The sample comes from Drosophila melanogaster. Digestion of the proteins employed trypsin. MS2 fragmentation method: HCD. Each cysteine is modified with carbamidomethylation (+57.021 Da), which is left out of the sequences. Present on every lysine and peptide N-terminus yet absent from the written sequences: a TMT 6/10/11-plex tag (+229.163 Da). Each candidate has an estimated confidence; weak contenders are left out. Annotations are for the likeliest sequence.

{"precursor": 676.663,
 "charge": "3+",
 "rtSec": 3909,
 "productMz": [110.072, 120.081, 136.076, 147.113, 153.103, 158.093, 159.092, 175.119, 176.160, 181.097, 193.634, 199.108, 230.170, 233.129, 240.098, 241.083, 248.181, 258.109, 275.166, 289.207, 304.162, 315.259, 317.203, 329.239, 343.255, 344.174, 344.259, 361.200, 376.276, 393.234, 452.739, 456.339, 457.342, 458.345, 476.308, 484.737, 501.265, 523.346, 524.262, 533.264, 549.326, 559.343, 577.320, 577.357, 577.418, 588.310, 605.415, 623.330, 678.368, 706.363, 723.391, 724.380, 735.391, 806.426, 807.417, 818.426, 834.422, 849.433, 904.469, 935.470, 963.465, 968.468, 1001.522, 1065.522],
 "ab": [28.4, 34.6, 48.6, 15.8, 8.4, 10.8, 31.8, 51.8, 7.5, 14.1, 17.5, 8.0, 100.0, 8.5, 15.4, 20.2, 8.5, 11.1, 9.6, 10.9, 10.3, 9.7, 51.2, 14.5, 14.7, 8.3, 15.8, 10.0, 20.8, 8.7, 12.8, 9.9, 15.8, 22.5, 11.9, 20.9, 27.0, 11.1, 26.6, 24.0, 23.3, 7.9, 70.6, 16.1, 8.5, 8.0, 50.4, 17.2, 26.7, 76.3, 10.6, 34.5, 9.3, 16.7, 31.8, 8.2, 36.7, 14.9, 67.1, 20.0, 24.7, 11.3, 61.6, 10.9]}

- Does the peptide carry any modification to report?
  Yes: oxidation on M9.

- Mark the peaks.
  Imm-Y 136.076 | y1-NH3 158.093 | Imm-W 159.092 | y1 175.119 | whole tag 230.170 | internal EQ-H2O 240.098 | internal EQ 258.109 | a1 289.207 | b1 317.203 | y2-NH3 344.174 | y2 361.200 | y7-CH4SO++ 452.739 | y7++ 484.737 | y8-CH4SO++ 501.265 | y3 524.262 | y8++ 533.264 | a3 549.326 | b3 577.320 | y4 623.330 | a4 678.368 | b4 706.363 | y5 724.380 | a5 806.426 | y6-CH4SO 807.417 | b5 834.422 | y7-CH4SO 904.469 | a6 935.470 | b6 963.465 | y7 968.468 | y8-CH4SO 1001.522 | y8 1065.522

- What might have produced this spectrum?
  - SPYEQEPPM[Oxidation]TVYWR - very strong, 99%

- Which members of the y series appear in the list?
  y1, y2, y3, y4, y5, y7 and y8.

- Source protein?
  Proton-coupled zinc antiporter SLC30A9, mitochondrial (ZnT49B, A1Z935), residues 244 to 257.

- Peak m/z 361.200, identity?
  m/z 361.200 = y2; the last 2 residues (WR), charge 1+.